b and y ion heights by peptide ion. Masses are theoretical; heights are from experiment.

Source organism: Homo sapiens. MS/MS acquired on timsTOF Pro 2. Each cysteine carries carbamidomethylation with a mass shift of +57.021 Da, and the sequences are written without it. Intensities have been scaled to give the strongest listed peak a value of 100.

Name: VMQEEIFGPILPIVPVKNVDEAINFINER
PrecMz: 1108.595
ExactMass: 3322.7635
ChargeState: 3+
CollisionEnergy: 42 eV
m_z: [359.17, 453.25, 488.22, 531.29, 617.26, 730.34, 792.40, 877.41, 879.46, 905.48, 929.00, 934.43, 976.52, 1034.07, 1052.60, 1090.61, 1105.56, 1144.57, 1147.15, 1195.68, 1220.59, 1224.19, 1257.65, 1266.69, 1297.72, 1323.71, 1354.26, 1418.78, 1467.79, 1483.31, 1575.33, 1612.85]
height: [46, 30, 100, 30, 32, 51, 26, 18, 34, 9, 35, 83, 42, 46, 34, 8, 27, 30, 8, 37, 19, 82, 8, 19, 67, 18, 18, 8, 7, 46, 44, 16]
ion: ["b3", "y7 2+", "b4", "y4", "b5", "b6", "y6", "b7", "y15 2+", "y7", "y16 2+", "b8", "y8", "y18 2+", "b19 2+", "y19 2+", "y9", "b10", "y20 2+", "y21 2+", "y10", "y22 2+", "b11", "b23 2+", "y23 2+", "b24 2+", "y24 2+", "y25 2+", "b13", "y26 2+", "b28 2+", "y28 2+"]

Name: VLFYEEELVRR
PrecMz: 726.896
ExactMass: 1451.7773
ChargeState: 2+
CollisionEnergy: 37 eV
m_z: [360.23, 543.37, 652.33, 672.42, 801.46, 910.42, 930.50, 1093.56, 1122.57, 1278.67, 1353.72]
height: [43, 49, 90, 47, 30, 33, 17, 70, 100, 30, 17]
ion: ["b3", "y4", "b5", "y5", "y6", "b7", "y7", "y8", "b9", "b10", "y10"]

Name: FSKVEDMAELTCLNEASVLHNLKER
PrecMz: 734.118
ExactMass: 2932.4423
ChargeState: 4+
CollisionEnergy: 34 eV
m_z: [235.11, 304.16, 353.67, 363.20, 398.72, 419.19, 432.26, 454.71, 455.27, 462.27, 504.80, 519.23, 545.34, 548.32, 575.78, 583.84, 591.31, 626.30, 648.36, 659.38, 705.38, 706.32, 706.34, 761.92, 796.44, 837.38, 841.94, 892.46, 908.42, 909.53, 949.00, 1008.59, 1013.52, 1037.46, 1049.04, 1095.63, 1150.54, 1166.66, 1172.08, 1236.60, 1251.59, 1251.60, 1295.71, 1409.75, 1411.62, 1524.71]
height: [68, 17, 19, 15, 96, 15, 47, 42, 36, 44, 6, 28, 29, 33, 25, 45, 36, 43, 35, 15, 100, 13, 46, 99, 38, 38, 49, 46, 39, 62, 44, 6, 31, 71, 22, 21, 27, 7, 19, 17, 22, 25, 14, 6, 14, 26]
ion: ["b2", "y2", "b6 2+", "b3", "y6 2+", "b7 2+", "y3", "b8 2+", "y7 2+", "b4", "y8 2+", "b9 2+", "y4", "y9 2+", "b10 2+", "y10 2+", "b5", "b11 2+", "y11 2+", "y5", "y12 2+", "b12 2+", "b6", "y13 2+", "y6", "b7", "y14 2+", "y15 2+", "b8", "y7", "y16 2+", "y8", "y17 2+", "b9", "y18 2+", "y9", "b10", "y10", "y20 2+", "y21 2+", "b11", "b22 2+", "y11", "y12", "b12", "b13"]

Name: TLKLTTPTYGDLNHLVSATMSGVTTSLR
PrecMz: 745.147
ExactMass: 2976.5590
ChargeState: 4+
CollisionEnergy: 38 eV
m_z: [456.32, 476.28, 577.33, 596.32, 658.41, 733.42, 820.45, 856.51, 963.52]
height: [44, 87, 49, 15, 100, 65, 16, 65, 34]
ion: ["b4", "y4", "y5", "b11 2+", "b6", "y7", "y8", "b8", "b18 2+"]